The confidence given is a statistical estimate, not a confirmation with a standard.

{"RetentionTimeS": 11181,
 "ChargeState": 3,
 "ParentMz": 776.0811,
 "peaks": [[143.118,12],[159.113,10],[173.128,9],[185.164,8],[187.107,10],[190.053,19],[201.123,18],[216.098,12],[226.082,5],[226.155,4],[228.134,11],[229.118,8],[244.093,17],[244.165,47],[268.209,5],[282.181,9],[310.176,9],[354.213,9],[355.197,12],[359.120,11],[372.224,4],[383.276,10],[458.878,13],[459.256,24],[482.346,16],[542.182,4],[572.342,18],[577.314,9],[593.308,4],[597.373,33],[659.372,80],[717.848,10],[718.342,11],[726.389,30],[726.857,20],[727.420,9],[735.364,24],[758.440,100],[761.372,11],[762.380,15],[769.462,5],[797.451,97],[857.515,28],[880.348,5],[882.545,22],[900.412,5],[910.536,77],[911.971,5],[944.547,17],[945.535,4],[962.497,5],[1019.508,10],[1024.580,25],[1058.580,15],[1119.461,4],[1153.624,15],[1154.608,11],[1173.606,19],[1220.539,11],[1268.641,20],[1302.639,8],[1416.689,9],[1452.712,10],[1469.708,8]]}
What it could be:
* RLIVDEAINEDNSVVSLSQPK 99%
Modified residues: none; Molecular formula: C99H168N28O36; Intensity explained: 79%; Bonds covered: 16 of 20; Taxon: Homo sapiens
Ion assignments: internal SV-CO (159.11), internal SL-CO (173.13), internal SV (187.11), internal SL (201.12), internal SQ (216.10), internal NE-H2O (226.08), y2-H2O (226.16), internal IN (228.13), internal NE (244.09), y2 (244.17), y3-H2O (354.21), y3-NH3 (355.20), internal NED (359.12), y3 (372.22), b3 (383.28), y4 (459.26), b4 (482.35), y5 (572.34), b10²⁺ (577.31), b5 (597.37), y6 (659.37), b13-NH3²⁺ (726.86), b13²⁺ (735.36), y7 (758.44), b7 (797.45), y8 (857.52), a8 (882.55), b8 (910.54), y9 (944.55), b9 (1024.58), y10 (1058.58), b10 (1153.62), y11 (1173.61), b11 (1268.64), y12 (1302.64), y13 (1416.69), b13-NH3 (1452.71), b13 (1469.71)

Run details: Sample source (organism): Homo sapiens. Conditions of this sample: strain: U2OS; material: whole cell lysate; method: SILAC (light vs heavy arginine), Q Exactive Top10 DDA. The peptide ions were fragmented by HCD.